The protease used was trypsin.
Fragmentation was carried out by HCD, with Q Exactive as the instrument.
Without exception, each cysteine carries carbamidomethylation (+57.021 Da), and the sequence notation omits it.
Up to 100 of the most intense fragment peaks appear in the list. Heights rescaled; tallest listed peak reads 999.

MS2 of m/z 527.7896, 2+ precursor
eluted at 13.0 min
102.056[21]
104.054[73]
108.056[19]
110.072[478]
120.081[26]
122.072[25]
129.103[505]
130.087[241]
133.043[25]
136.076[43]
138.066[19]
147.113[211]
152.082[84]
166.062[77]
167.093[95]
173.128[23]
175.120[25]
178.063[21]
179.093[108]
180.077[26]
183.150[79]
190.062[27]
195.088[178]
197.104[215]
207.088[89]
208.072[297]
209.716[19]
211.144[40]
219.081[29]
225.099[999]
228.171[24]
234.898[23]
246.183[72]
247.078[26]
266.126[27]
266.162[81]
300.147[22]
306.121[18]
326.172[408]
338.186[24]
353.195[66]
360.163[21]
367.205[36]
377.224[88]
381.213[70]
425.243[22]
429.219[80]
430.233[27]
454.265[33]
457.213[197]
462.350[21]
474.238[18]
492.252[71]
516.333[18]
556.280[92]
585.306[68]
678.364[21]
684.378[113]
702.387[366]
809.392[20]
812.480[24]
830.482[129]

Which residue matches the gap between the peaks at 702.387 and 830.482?
Observed 128.095, residue mass 128.095, matched to lysine (K).

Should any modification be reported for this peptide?
No.

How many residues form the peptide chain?
The peptide is 9 residues long.

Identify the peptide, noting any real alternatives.
#1 SHKPLDMVK (99%)

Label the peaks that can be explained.
* 104.05 = immonium M
* 110.07 = immonium H
* 129.10 = y1-18
* 130.09 = y1-17
* 147.11 = y1
* 183.15 = internal PL-28
* 197.10 = a2
* 207.09 = b2-18
* 211.14 = internal PL
* 219.08 = internal DM-28
* 225.10 = b2
* 228.17 = y2-18
* 246.18 = y2
* 247.08 = internal DM
* 266.16 = internal HK
* 326.17 = internal PLD
* 353.20 = b3
* 377.22 = y3
* 454.27 = internal KPLD
* 457.21 = internal PLDM
* 474.24 = y4-18
* 492.25 = y4
* 556.28 = internal PLDMV
* 678.36 = b6
* 684.38 = y6-18
* 702.39 = y6
* 809.39 = b7
* 812.48 = y7-18
* 830.48 = y7

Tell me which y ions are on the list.
y1, y2, y3, y4, y6 and y7.

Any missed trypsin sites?
No, none.

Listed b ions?
b2, b3, b6 and b7.